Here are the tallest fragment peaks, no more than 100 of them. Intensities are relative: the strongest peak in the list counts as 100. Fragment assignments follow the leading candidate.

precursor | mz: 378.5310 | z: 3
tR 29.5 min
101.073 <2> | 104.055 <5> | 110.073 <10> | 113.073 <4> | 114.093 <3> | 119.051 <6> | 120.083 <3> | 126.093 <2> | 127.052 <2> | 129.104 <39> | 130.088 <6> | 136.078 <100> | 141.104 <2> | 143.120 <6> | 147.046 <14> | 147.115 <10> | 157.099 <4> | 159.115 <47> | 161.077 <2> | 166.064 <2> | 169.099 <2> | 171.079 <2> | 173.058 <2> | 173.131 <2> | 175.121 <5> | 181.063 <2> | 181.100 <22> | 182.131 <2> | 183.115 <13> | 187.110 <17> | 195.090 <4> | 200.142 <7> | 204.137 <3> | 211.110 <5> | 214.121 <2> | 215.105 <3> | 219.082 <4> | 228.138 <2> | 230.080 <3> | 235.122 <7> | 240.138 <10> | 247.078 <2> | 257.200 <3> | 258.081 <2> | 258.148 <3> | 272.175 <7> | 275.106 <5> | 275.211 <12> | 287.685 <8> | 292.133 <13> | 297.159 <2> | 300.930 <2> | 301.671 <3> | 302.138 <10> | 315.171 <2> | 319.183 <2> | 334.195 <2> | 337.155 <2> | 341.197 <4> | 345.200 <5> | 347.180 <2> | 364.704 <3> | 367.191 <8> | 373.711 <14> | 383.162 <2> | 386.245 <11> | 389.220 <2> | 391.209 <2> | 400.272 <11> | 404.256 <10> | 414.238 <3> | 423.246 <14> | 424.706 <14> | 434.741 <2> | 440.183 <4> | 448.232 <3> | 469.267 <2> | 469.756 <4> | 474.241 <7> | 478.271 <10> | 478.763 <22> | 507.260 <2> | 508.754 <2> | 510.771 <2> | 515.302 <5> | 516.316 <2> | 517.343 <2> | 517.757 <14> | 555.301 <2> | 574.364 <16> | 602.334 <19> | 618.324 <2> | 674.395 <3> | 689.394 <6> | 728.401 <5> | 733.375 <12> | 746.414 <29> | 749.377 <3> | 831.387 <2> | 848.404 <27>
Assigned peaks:
- 175.121: y1
- 272.175: y2
- 400.272: y3
- 515.302: y4
- 602.334: y5
- 301.671: y5++
- 733.375: y6
- 367.191: y6++
- 848.404: y7
- 424.706: y7++
- 474.241: y8++
- 517.757: y9++
- 187.110: b2
- 508.754: y9-H2O++
- 169.099: b2-H2O
- 159.115: a2
- 302.138: internal SVN[Deamidated]
- 104.055: imm. M
Rank 1: VSVN[Deamidated]MSDKPR - 99%
Chemical formula: C46H80N14O17S
Monoisotopic mass: 1132.5547 Da
Backbone bonds with an ion: 9 of 9
Measured neutral mass: 1132.571 Da

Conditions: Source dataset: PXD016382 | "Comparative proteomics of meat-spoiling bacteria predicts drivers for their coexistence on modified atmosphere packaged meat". Conditions of this sample: material: bacterial cells; medium: meat simulation medium; time: exponential growth phase. Digestion: trypsin. How were the spectra acquired? On Q Exactive HF-X, using HCD.